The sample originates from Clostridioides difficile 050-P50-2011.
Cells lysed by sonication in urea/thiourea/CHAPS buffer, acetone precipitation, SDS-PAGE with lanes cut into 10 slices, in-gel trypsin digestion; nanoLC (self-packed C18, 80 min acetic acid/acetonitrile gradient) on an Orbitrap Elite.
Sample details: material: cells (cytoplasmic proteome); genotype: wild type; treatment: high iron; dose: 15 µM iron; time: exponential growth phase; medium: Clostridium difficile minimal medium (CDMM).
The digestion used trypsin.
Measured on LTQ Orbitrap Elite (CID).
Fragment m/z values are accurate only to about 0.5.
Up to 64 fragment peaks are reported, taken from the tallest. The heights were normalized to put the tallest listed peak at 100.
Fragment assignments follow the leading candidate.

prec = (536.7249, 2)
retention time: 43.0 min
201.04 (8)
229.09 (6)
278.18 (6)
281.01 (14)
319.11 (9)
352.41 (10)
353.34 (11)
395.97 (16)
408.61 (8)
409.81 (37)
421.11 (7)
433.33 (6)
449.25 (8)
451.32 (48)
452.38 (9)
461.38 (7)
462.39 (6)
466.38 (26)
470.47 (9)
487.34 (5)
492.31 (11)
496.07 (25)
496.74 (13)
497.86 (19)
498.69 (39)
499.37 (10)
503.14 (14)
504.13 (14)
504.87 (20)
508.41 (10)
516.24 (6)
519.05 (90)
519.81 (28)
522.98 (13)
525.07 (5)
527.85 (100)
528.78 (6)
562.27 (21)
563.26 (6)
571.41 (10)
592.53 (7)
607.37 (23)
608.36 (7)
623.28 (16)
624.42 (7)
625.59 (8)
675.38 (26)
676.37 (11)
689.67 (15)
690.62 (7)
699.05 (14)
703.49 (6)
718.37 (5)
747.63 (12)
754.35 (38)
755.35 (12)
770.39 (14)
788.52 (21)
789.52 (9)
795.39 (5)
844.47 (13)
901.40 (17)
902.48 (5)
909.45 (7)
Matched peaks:
ion	m/z
y2	278.18
y4	492.31
y5	607.37
y6	754.35
y7	901.40
y7++	451.32
y8++	508.41
b3	319.11
b4	466.38
b7	795.39
b4-NH3	449.25
b8-NH3	909.45
p-H2O++	527.85
y5 iso1	608.36
y6 iso1	755.35
y7 iso1	902.48
ID: GNM[+15.9949]FDDVMK 99%
Molecular formula: C44H69N11O16S2; Calculated monoisotopic mass: 1071.4365 Da; Explained intensity: 33%; Bond coverage: 6 of 8; Residues the ladder does not order: D6-V7, M8-K9